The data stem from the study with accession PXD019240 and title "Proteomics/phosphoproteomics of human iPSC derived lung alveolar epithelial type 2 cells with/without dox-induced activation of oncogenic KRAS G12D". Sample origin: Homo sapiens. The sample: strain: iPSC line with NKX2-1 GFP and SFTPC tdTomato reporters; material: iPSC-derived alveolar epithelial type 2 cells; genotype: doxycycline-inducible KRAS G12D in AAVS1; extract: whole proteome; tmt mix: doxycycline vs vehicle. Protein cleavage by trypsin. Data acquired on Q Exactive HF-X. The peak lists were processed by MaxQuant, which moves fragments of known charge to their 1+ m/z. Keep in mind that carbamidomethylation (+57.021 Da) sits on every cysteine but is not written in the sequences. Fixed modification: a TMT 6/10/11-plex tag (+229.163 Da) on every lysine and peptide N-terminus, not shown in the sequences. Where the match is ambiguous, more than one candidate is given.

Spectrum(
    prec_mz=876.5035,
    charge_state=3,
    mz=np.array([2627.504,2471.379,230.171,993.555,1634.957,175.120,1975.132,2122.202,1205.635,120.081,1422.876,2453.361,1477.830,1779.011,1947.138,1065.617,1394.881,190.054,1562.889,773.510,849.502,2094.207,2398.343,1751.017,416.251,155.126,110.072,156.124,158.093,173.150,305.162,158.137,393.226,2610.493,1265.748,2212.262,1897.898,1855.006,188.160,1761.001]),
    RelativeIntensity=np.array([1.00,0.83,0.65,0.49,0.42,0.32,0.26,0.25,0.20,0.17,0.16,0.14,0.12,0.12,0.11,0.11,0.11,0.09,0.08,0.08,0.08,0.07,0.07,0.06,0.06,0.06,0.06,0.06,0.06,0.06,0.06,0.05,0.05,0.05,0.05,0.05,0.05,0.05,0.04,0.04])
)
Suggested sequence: WKYEKPDGSPVFIAFR
Confidence: 0.99
Modifications: only the fixed ones; Intensity explained: 75%; Bond coverage: 10 of 15; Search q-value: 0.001; Species: Homo sapiens; Order taken from the database: Y3-E4, P6-D7, G8-S9, P10-V11, A14-F15
Peaks accounted for:
imm F: 120.081
y1-NH3: 158.093
y1: 175.120
intact tag: 230.171
y2-NH3: 305.162
y3: 393.226
b1: 416.251
b2: 773.510
y7: 849.502
y9: 993.555
b4: 1065.617
y11: 1205.635
a5: 1394.881
b5: 1422.876
y12: 1562.889
b7: 1634.957
a9: 1751.017
b9-H2O: 1761.001
b9: 1779.011
y14: 1855.006
a11: 1947.138
b11: 1975.132
a12: 2094.207
b12: 2122.202
y15: 2212.262
p: 2627.504